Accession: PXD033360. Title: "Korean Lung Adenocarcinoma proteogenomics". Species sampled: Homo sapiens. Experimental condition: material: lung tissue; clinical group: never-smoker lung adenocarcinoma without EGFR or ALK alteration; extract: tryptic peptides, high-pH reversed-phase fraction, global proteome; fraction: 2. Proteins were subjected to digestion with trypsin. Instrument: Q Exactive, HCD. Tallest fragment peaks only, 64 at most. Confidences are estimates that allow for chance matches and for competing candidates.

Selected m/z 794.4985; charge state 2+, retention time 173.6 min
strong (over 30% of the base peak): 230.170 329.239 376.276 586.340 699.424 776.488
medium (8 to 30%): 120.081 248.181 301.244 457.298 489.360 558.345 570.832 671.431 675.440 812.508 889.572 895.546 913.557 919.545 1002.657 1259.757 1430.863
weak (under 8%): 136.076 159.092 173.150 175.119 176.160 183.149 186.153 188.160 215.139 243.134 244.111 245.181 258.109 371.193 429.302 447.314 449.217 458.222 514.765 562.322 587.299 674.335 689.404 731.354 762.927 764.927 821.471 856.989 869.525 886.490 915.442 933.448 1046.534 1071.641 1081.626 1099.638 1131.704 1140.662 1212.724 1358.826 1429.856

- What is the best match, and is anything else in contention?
  [+229.1629]-VQEIITWLK[+229.1629]
Certainty: secure, 99%

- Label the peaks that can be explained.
  imm. W	159.09
internal IT	215.14
whole tag	230.17
internal EI	243.13
internal QE	258.11
a1	301.24
b1	329.24
internal QEI	371.19
y1	376.28
a2	429.30
b2	457.30
y2	489.36
a3	558.35
b3	586.34
a4	671.43
y3	675.44
b4	699.42
y4	776.49
b5	812.51
y5	889.57
b6-18	895.55
b6	913.56
y6	1002.66
a7	1071.64
b7-18	1081.63
b7	1099.64
y7	1131.70
b8	1212.72
y8	1259.76

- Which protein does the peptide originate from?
  5'-3' exoribonuclease 1 (XRN1, Q8IZH2), residues 1027 to 1035.

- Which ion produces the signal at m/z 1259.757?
  m/z 1259.757 is identified as y8, representing the last 8 residues (QEIITWLK), charge 1+.